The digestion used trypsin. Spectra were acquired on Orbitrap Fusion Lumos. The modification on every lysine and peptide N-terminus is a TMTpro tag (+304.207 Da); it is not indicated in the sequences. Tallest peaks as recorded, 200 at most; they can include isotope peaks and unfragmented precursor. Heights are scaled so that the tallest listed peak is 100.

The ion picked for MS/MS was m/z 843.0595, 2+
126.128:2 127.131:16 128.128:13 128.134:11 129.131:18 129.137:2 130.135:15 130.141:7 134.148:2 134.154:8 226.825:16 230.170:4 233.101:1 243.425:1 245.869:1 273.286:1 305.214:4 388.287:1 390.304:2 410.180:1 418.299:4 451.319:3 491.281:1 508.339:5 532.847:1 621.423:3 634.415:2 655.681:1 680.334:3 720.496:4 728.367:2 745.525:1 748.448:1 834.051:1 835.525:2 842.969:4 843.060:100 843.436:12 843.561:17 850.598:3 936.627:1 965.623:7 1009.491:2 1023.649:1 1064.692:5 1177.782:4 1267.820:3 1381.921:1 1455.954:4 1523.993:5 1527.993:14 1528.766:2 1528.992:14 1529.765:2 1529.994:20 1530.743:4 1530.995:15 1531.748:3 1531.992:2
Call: IKDVIGK (95%)
Calculated mass: 1684.1069 Da | Cleavages seen: 6 of 6 | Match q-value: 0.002 | Measured neutral mass: 1684.104 Da
Ion assignments:
451.319: y1 +K
508.339: y2 +G
621.423: y3 +I
720.496: y4 +V
835.525: y5 +D
1267.820: y6 +K
634.415: y6 2+
418.299: b1 +I
850.598: b2 +K
965.623: b3 +D
1064.692: b4 +V
532.847: b4 2+
1177.782: b5 +I
390.304: a1
834.051: precursor-H2O 2+
843.060: precursor 2+
305.214: tag ion
126.128: tag reporter
127.131: tag reporter
128.128: tag reporter
128.134: tag reporter
129.131: tag reporter
129.137: tag reporter
130.135: tag reporter
130.141: tag reporter
134.148: tag reporter
134.154: tag reporter
843.561: precursor 2+ 13C